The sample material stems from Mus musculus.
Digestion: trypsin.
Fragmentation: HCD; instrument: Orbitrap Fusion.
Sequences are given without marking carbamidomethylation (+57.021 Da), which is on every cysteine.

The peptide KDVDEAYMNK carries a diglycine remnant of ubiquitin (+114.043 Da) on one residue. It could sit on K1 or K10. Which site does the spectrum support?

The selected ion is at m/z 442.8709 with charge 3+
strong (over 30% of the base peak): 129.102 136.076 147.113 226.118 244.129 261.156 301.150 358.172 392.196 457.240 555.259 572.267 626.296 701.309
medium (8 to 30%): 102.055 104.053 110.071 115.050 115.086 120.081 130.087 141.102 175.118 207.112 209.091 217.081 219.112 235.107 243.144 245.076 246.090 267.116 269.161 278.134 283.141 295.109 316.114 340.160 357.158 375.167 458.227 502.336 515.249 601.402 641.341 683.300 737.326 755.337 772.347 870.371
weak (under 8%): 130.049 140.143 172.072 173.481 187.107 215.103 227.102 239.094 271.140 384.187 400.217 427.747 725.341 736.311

What is seen for y3 at 392.196, y4 at 555.259 and b5 at 701.309 fits K1 and does not fit K10. Position of the modification: K1. Written out: K[GG]DVDEAYMNK.

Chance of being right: 99%
Peak identities:
136.076 imm. Y
261.156 y2
392.196 y3
555.259 y4
129.102 y1-H2O
244.129 y2-NH3
358.172 b2
701.309 b5
572.267 b4
626.296 y5
457.240 b3
147.113 y1
267.116 internal YM-CO
245.076 internal DE
755.337 y6
207.112 internal AY-CO
772.347 b6
130.087 y1-NH3
102.055 imm. E
235.107 internal AY
870.371 y7
104.053 imm. M
316.114 internal DEA
375.167 y3-NH3
246.090 internal MN
340.160 b2-H2O
217.081 internal DE-CO
737.326 y6-H2O
683.300 b5-H2O
278.134 y4++
243.144 y2-H2O
295.109 internal YM
215.103 internal DV
187.107 internal DV-CO